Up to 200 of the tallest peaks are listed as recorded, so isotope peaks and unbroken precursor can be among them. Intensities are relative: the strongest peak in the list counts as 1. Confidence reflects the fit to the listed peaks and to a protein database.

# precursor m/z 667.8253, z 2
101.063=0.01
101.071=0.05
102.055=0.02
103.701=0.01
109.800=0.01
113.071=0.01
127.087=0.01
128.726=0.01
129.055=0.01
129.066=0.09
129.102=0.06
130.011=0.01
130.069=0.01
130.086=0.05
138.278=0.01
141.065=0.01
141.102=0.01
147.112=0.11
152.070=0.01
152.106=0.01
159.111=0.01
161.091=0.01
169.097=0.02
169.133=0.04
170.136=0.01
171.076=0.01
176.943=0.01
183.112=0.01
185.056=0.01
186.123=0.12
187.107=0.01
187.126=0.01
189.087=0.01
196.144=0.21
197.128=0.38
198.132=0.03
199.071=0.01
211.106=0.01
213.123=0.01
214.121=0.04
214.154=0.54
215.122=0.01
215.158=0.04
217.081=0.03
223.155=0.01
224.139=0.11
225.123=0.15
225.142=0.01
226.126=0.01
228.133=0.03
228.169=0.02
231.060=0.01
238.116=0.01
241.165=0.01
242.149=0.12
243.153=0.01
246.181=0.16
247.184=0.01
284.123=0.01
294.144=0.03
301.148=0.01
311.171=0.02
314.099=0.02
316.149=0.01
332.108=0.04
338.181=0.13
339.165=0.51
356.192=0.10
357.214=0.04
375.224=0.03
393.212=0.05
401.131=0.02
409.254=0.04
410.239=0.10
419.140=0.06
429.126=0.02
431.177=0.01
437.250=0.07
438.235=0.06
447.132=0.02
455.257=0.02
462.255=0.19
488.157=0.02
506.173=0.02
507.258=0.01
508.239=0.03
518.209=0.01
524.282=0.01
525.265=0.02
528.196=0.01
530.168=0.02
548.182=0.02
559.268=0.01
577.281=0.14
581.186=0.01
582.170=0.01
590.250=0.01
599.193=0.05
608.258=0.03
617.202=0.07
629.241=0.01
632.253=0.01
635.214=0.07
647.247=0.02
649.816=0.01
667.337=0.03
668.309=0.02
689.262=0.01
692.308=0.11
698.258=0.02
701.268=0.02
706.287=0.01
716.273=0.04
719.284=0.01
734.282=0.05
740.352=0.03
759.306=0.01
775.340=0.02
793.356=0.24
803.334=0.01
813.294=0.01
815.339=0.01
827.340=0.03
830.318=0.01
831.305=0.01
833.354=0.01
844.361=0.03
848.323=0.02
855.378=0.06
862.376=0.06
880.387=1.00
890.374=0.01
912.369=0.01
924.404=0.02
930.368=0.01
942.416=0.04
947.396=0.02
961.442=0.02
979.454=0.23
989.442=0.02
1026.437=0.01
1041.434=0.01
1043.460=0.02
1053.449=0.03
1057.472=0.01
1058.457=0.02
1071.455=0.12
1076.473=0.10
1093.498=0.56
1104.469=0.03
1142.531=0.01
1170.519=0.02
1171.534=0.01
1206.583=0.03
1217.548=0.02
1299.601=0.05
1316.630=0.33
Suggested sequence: QINVSTDDSEVK 99%
PTMs: none; Error: -0.1 ppm; Intensity explained: 68%; Cleavages seen: 11 of 11; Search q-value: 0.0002
Annotation:
880.387  y8
1093.498  y10
214.154  a2
339.165  b3-17
793.356  y7
979.454  y9
462.255  y4
246.181  y2
225.123  b2-17
577.281  y5
338.181  b3-18
1071.455  b10-18
242.149  b2
147.112  y1
692.308  y6
224.139  b2-18
356.192  b3
1076.473  y10-17
437.250  b4-18
862.376  y8-18
419.140  STDD internal
129.102  y1-18
438.235  b4-17
855.378  b8-18
101.071  a1
130.086  y1-17
215.158  a2 13C
942.416  b9-18
357.214  y3-18
332.108  TDD internal
1206.583  y11
740.352  b7-18
217.081  TD internal
228.133  IN internal
375.224  y3
525.265  b5-17
169.097  VS-18 internal
775.340  y7-18
961.442  y9-18
455.257  b4
447.132  DDSE internal
1170.519  b11-18
314.099  TDD-18 internal
102.055  imm E
228.169  y2-18
559.268  y5-18
301.148  NVS internal
187.107  VS internal
316.149  SEV internal
199.071  TD-18 internal
431.177  DSEV internal
226.126  b2-17 13C
524.282  b5-18
189.087  ST internal
247.184  y2 13C
243.153  b2 13C
225.142  b2-18 13C
171.076  ST-18 internal
161.091  ST-28 internal
231.060  DD internal
159.111  VS-28 internal

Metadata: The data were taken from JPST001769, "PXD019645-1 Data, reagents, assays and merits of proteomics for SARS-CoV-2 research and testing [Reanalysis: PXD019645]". Proteolysis was carried out with trypsin. MS/MS acquired on Orbitrap Fusion Lumos.